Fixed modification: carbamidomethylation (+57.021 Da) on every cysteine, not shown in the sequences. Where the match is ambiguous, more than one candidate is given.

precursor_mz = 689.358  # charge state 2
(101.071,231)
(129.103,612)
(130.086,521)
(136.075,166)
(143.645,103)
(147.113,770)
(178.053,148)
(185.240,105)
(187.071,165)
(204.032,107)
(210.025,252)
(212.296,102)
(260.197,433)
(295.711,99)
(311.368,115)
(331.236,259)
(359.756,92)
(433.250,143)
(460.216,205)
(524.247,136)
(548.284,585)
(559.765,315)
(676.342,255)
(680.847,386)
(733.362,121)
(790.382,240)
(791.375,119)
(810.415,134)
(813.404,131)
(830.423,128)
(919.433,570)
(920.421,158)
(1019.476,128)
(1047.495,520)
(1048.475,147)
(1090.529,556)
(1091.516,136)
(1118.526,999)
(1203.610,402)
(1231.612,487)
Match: RIYDQGGEQALK (prob. 99%)
Chemical formula: C59H96N18O20
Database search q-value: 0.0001
Order not shown by the fragments: R1-Y3
Identified fragments:
101.071,imm(Q)
129.103,y1-H2O
130.086,y1-NH3
136.075,imm(Y)
147.113,y1
187.071,int GE
260.197,y2
331.236,y3
433.250,b3
460.216,b8^2+
524.247,b9^2+
548.284,b4
559.765,b10^2+
676.342,b5
680.847,precursor-NH3^2+
733.362,b6
790.382,b7
813.404,y8-NH3
919.433,b8
1047.495,b9
1090.529,y10-H2O
1091.516,y10-NH3
1118.526,b10
1203.610,y11-H2O
1231.612,b11

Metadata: The digest was prepared with trypsin. The instrument in this experiment was Q Exactive; ions were fragmented by HCD.